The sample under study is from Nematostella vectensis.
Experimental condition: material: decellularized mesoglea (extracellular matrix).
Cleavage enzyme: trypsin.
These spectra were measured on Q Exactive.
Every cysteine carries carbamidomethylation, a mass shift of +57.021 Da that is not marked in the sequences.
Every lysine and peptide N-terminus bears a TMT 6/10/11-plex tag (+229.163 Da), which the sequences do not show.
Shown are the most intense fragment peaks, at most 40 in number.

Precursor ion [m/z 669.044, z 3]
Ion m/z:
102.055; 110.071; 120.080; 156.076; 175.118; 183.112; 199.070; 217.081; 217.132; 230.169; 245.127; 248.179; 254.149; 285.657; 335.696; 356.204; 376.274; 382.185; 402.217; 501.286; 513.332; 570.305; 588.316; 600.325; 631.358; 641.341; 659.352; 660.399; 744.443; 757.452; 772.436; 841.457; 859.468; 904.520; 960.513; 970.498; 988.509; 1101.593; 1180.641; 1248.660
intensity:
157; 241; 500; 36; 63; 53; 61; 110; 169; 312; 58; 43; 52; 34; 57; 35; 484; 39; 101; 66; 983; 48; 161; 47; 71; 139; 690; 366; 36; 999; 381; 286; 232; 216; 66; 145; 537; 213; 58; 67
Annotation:
102.055: imm. E
110.071: imm. H
120.080: imm. F
199.070: SE-H2O internal
217.081: SE internal
217.132: FP-CO internal
230.169: intact tag
245.127: FP internal
376.274: y1
382.185: PFH internal
402.217: b2
501.286: b3
513.332: y2
570.305: b4-H2O
588.316: b4
631.358: a5
641.341: b5-H2O
659.352: b5
660.399: y3
744.443: a6
757.452: y4
772.436: b6
841.457: b7-H2O
859.468: b7
904.520: y5
960.513: a8
970.498: b8-H2O
988.509: b8
1101.593: b9
1248.660: b10
ID: GDVSAISELFPFHK (0.99)
PTMs: only the fixed ones | Elemental formula: C88[13C]8H147N19[15N]2O25 | Monoisotopic mass: 2004.1086 Da | Intensity explained: 94% | Cleavages seen: 12 of 13 | Protein match: RNA helicase aquarius (NEMVEDRAFT_v1g172247, A7SMW5)